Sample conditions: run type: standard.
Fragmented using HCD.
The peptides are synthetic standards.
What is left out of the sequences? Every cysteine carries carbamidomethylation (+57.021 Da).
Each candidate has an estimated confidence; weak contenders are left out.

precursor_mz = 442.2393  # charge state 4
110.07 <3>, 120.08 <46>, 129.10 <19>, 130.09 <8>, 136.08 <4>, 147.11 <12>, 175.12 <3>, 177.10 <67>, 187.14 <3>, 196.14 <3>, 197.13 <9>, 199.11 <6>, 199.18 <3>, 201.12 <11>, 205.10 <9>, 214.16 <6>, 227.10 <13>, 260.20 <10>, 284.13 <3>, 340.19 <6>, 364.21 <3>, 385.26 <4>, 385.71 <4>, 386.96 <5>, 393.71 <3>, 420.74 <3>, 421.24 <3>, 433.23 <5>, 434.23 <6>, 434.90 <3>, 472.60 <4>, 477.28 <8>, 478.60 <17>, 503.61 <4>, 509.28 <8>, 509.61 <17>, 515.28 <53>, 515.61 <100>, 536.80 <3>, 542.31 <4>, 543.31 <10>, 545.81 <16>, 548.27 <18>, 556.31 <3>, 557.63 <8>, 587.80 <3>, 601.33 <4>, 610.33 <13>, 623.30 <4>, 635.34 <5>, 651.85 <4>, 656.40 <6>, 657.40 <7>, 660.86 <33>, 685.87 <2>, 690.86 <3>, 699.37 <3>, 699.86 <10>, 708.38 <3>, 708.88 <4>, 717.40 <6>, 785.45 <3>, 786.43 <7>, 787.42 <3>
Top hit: GFQLTEHLRLHTGEK
Confidence: 99%
Modifications: none
Chemical formula: C78H124N24O23
Calculated mass: 1764.9271 Da
Error: +0.6 ppm
Bonds covered: 8 of 14
Observed mass: 1764.928 Da
Residues the ladder does not order: G1-F2, Q3-L4, R9-H11, T12-E14
Peak identities: y1 (147.11), y4 (434.23), y7(2+) (420.74), y8(2+) (477.28), y9(2+) (545.81), y9(3+) (364.21), y10(2+) (610.33), y11(2+) (660.86), b2 (205.10), y1-H2O (129.10), y1-NH3 (130.09), y9-H2O(2+) (536.80), y10-H2O(2+) (601.33), y11-H2O(2+) (651.85), b12-H2O(2+) (708.38), b12-NH3(2+) (708.88), a2 (177.10), immonium H (110.07), immonium F (120.08), y7(2+) isotope (421.24)